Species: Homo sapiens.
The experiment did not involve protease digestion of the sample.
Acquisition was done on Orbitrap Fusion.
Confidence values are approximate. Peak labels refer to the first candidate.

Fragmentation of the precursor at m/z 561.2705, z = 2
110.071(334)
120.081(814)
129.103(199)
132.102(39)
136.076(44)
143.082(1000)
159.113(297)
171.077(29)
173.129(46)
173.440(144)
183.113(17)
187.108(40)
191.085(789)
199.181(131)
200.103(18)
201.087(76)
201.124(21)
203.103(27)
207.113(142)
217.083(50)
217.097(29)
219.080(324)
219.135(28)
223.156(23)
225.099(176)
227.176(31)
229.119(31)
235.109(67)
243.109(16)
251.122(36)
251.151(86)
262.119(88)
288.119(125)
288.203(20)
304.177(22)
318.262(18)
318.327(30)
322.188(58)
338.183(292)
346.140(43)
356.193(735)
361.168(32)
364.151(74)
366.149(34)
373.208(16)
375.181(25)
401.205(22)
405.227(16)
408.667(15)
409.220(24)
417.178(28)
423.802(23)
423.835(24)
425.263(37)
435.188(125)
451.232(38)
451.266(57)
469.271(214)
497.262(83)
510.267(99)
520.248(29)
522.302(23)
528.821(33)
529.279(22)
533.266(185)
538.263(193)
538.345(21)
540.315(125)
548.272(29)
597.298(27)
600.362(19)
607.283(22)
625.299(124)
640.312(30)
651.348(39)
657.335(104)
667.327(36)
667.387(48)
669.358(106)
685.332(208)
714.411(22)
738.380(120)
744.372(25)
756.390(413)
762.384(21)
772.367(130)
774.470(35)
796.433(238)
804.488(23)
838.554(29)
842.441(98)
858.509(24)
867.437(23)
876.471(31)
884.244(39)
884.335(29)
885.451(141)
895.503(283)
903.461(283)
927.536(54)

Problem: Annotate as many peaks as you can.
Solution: {"132.102": "y1 +L", "219.135": "y2 +S", "356.193": "y3 +H", "540.315": "y5 +AI", "669.358": "y6 +E", "756.390": "y7 +S", "903.461": "y8 +F", "219.080": "b2 +SM", "366.149": "b3 +F", "201.124": "y2-H2O", "338.183": "y3-H2O", "451.266": "y4-H2O", "522.302": "y5-H2O", "651.348": "y6-H2O", "738.380": "y7-H2O", "885.451": "y8-H2O", "191.085": "a2", "201.087": "int. EA", "207.113": "int. FS-CO", "217.083": "int. SE", "217.097": "int. FS-H2O", "223.156": "int. IH-CO", "225.099": "int. HS", "235.109": "int. FS", "251.151": "int. IH", "288.119": "int. SEA", "322.188": "int. AIH", "346.140": "int. FSE-H2O", "364.151": "int. FSE", "401.205": "int. SEAI", "409.220": "int. AIHS", "435.188": "int. FSEA", "451.232": "int. EAIH", "110.071": "H immonium", "120.081": "F immonium"}

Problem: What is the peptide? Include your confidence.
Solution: SMFSEAIHSL, 99%